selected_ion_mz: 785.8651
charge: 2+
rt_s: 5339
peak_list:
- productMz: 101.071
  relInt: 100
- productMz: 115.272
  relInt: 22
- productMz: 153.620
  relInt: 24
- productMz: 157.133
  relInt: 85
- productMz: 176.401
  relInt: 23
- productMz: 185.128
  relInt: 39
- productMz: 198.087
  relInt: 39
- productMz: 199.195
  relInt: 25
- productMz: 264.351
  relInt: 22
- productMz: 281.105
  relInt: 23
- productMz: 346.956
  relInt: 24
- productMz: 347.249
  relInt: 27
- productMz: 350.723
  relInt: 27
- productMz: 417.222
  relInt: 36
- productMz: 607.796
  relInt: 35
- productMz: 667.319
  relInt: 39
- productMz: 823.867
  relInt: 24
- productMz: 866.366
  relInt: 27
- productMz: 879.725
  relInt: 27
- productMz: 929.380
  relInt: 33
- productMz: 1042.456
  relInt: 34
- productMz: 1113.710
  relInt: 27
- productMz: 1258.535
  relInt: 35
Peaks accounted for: 417.222 y3 +NQR, 667.319 y5 +SY, 929.380 y7 +DM[+15.9949], 1042.456 y8 +L, 1258.535 y10 +SE, 185.128 b2 +AI, 157.133 a2, 101.071 imm Q
Call: AIQSELDM[+15.9949]SYNQR (almost certain, 99%)
Chemical formula: C64H103N19O25S
Theoretical neutral mass: 1569.7093 Da
Mass error: +4.0 ppm
Share of listed intensity explained: 50%
Backbone bonds with an ion: 6 of 12
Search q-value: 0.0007
Protein's organism: Physcomitrium patens
Neutral mass: 1569.716 Da
Residues the ladder does not order: A1-I2, S4-E5, D7-M8, S9-Y10, N11-R13

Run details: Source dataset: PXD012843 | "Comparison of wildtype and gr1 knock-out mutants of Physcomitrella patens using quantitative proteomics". The analysed material came from Physcomitrium patens. Protease: trypsin. Peptides were fragmented with HCD and the spectra were recorded on Q Exactive.